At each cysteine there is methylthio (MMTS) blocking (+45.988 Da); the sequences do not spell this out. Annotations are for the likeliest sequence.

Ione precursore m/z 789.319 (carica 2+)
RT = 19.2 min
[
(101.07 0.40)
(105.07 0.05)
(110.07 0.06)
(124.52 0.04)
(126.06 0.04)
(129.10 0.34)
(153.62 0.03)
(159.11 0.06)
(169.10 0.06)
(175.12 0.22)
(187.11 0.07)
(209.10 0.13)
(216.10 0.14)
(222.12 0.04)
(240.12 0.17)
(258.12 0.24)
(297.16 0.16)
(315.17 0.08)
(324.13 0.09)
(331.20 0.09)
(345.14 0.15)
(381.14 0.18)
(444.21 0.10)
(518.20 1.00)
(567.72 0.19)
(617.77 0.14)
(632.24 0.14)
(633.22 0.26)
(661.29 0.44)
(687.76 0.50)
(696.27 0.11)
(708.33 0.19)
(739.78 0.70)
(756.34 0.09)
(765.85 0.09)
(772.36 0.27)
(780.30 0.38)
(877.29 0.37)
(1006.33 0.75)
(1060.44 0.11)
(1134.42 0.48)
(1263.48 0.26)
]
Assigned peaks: 101.07 -> Q immonium, 110.07 -> H immonium, 159.11 -> a_2, 169.10 -> b_2-H2O, 175.12 -> y_1, 187.11 -> b_2, 216.10 -> internal SQ, 297.16 -> b_3-H2O, 315.17 -> b_3, 345.14 -> internal SQE, 381.14 -> y_3, 444.21 -> b_4, 518.20 -> y_4, 567.72 -> y_9++, 632.24 -> y_10++, 633.22 -> y_5, 687.76 -> y_11-NH3++, 696.27 -> y_11++, 739.78 -> y_12++, 877.29 -> y_7, 1006.33 -> y_8, 1060.44 -> b_9, 1263.48 -> y_10
Possible sequences:
#1 VSQEKEEDDHGCR (99%)
PTMs: only the fixed ones | Formula: C60H96N20O26S2 | Theoretical neutral mass: 1576.6246 Da | Explained intensity: 65% | Neutral mass: 1576.623 Da | Residues whose order the peaks leave open: E7-D8, G11-C12

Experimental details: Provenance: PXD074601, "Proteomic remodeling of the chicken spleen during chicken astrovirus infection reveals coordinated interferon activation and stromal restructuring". The sample analysed here came from Gallus gallus. Conditions of this sample: strain: specific-pathogen-free White Leghorn; material: spleen; time: 4 days post-infection. Cleavage enzyme: trypsin. Note that the instrument was Q Exactive.